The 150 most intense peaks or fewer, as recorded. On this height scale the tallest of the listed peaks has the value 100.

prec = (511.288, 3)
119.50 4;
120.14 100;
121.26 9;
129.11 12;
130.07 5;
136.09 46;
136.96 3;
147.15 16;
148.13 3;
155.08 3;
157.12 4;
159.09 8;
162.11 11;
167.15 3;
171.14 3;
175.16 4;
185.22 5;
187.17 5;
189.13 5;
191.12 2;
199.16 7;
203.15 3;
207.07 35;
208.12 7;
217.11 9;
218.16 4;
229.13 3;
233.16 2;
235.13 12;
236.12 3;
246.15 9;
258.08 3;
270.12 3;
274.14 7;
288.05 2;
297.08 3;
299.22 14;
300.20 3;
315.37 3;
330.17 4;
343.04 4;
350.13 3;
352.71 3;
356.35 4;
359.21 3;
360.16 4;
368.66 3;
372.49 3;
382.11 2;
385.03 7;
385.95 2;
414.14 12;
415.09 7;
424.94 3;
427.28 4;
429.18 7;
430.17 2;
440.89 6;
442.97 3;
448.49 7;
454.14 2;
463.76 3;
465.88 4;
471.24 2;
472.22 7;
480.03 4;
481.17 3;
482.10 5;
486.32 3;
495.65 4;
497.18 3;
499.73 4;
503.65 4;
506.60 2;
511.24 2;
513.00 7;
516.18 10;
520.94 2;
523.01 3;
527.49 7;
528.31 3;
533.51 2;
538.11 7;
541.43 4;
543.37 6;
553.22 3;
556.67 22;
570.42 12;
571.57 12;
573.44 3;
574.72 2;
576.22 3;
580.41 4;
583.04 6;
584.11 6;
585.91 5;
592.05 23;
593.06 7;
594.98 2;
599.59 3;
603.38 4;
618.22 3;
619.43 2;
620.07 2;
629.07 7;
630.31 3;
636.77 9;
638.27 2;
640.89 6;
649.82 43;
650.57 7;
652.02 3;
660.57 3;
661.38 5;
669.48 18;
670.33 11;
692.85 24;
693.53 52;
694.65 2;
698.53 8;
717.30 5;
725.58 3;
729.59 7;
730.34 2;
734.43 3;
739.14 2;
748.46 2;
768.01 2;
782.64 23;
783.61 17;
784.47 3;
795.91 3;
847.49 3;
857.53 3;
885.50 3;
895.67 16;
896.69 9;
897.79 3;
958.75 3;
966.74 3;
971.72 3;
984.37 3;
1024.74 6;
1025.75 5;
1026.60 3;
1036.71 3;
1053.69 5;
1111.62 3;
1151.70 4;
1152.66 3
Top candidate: FSDASELLVRPAVK - 99%
Share of listed intensity explained: 45% | Residues the ladder does not order: R10-P11
Peak annotations: 120.14 Imm-F, 129.11 y1-H2O, 147.15 y1, 159.09 y3++, 207.07 a2, 217.11 b2-H2O, 235.13 b2, 246.15 y2, 299.22 y3-H2O or y8+++, 350.13 b3, 556.67 y10++, 570.42 y5, 592.05 y11++, 649.82 y12++, 669.48 y6, 692.85 y13++, 693.53 b13++, 782.64 y7, 895.67 y8, 896.69 y8 isotope, 1024.74 y9, 1025.75 y9 isotope, 1111.62 y10

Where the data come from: The sample originates from Methylorubrum extorquens PA1. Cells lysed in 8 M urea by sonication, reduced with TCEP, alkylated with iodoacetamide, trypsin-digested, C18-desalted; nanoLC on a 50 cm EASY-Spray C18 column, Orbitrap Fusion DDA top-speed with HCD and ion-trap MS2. Sample conditions: strain: PA1; material: bacterial cells. Protease used: trypsin. The measurements used Orbitrap Fusion as the mass spectrometer and HCD for fragmentation. MS2 resolution: low (0.5 m/z tolerance).